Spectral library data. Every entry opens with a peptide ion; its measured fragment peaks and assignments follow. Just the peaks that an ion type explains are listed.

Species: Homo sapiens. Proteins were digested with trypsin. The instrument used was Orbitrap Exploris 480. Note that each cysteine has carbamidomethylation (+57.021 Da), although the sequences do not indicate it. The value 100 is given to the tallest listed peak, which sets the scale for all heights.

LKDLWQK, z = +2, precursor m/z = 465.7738
129.102	100	y1-H2O
130.086	4	y1-NH3
147.112	10	y1
159.092	13	imm(W)
225.161	3	b2-NH3
242.186	5	b2
257.161	6	y2-H2O
258.144	8	y2-NH3
275.172	9	y2
315.144	6	int WQ
357.216	5	b3
400.718	7	y6-NH3++
409.232	15	y6++
415.196	5	int DLW
461.251	9	y3
543.288	3	int KDLW
574.335	7	y4
671.352	2	y5-H2O
672.341	4	y5-NH3
689.363	43	y5
817.456	14	y6
Certainty: firm